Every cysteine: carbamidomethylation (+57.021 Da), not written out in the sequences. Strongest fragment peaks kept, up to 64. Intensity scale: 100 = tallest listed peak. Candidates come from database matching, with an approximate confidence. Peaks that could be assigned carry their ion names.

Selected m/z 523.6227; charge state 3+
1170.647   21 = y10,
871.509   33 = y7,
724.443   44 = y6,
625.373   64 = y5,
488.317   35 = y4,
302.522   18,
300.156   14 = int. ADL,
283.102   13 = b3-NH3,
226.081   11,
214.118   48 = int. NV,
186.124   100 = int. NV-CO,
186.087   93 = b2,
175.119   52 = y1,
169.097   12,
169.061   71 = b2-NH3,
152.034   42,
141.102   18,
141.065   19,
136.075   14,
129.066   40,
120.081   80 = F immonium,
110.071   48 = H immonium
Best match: GQNVADLFVHTLVR [99%]
Modifications: none
Formula: C70H113N21O20
Calculated mass: 1567.8471 Da
Precursor error: -0.5 ppm

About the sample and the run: The origin of the sample is Microbacterium sp. LEw-1055. Sample details: strain: Viu22. The sample was digested using trypsin. The instrument used was Q Exactive HF.